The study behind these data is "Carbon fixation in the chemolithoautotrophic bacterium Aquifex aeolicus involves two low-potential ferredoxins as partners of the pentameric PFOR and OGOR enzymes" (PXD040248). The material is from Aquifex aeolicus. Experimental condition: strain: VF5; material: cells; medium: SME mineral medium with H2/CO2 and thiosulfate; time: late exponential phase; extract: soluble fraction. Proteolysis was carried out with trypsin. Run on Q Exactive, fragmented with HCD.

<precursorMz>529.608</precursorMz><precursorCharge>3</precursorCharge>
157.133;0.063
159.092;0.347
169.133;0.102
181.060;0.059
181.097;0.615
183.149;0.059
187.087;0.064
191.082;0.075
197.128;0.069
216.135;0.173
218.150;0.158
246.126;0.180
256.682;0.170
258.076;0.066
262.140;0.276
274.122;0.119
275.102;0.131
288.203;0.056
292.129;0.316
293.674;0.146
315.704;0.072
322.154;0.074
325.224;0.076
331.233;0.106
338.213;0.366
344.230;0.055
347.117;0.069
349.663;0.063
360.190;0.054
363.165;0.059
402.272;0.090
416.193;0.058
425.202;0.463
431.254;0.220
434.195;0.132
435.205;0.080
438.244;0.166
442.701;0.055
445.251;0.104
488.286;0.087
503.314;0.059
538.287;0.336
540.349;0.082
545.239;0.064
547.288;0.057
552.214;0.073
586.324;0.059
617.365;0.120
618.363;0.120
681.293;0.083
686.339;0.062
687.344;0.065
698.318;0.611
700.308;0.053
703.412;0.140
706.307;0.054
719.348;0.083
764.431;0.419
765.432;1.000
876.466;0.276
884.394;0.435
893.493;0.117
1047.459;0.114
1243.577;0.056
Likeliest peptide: SKKPVYWC[+57.0215]IYDK - very strong
Elemental formula: C75H111N17O19S; Calculated monoisotopic mass: 1585.7963 Da; Share of listed intensity explained: 37%; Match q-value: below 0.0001; Source protein: Isoleucine--tRNA ligase (ileS, O66651); Position in protein: 186-197; Protein's organism: Aquifex aeolicus; Stretches of unproven order: S1-K2, P4-V5, D11-K12
Identified fragments:
698.318 y5
425.202 y3
884.394 y6
159.092 W immonium
538.287 y4
262.140 y2
216.135 b2
703.412 b6
1047.459 y7
445.251 b7^2
488.286 internal KPVY
681.293 y5-NH3
540.349 b5
325.224 internal KPV
552.214 internal C[+57.0215]IYD
349.663 y5^2
686.339 y10^2
1243.577 y9
442.701 y6^2
344.230 b3
360.190 internal PVY
Another precursor seems to contribute: YQFNTAIAK (2+), giving y2 218.150, b2 292.129, y3 331.233, y4 402.272, y5 503.314, y6 617.365, y7 764.431